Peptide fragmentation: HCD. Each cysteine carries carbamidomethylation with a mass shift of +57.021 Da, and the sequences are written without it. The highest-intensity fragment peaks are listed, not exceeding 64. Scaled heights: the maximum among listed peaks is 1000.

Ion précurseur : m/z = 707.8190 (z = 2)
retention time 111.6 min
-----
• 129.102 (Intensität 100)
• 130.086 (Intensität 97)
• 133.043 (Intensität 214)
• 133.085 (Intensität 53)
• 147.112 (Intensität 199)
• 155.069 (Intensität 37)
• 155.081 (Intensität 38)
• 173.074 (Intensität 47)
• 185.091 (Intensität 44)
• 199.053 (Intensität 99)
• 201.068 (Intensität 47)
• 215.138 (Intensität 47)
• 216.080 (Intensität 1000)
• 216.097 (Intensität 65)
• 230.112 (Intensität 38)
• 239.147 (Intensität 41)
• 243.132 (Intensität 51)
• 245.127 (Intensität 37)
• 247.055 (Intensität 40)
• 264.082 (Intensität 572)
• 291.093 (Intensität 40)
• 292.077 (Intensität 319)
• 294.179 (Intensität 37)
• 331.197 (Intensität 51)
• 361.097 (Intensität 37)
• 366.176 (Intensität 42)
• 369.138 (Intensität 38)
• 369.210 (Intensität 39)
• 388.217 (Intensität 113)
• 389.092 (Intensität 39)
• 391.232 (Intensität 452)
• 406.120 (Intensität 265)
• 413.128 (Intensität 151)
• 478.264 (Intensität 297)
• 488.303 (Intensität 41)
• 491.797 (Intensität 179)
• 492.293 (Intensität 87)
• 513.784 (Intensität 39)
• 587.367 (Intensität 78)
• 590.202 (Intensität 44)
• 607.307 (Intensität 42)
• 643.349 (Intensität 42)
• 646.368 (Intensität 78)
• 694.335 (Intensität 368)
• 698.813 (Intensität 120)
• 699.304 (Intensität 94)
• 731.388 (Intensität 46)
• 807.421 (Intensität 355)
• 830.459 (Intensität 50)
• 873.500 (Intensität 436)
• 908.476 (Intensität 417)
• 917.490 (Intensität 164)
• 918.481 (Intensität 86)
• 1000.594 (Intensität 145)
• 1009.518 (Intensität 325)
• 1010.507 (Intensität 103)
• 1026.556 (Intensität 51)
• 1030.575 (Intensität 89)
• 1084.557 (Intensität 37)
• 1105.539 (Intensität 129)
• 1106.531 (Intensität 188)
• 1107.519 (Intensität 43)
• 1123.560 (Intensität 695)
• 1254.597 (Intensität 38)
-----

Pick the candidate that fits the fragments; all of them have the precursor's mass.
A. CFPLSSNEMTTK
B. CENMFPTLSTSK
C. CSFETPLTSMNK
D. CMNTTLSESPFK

D, peptide CMNTTLSESPFK.

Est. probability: 99%
Interpreted peaks:
129.10	y(1)-18
130.09	y(1)-17
133.04	a(1)
147.11	y(1)
185.09	int. SP
215.14	int. TL
216.10	int. NT
245.13	int. PF
264.08	a(2)
292.08	b(2)
294.18	y(2)
389.09	b(3)-17
391.23	y(3)
406.12	b(3)
478.26	y(4)
590.20	b(5)-18
607.31	y(5)
694.34	y(6)
698.81	precursor-18^2
699.30	precursor-17^2
807.42	y(7)
908.48	y(8)
1009.52	y(9)
1105.54	y(10)-18
1106.53	y(10)-17
1123.56	y(10)
1254.60	y(11)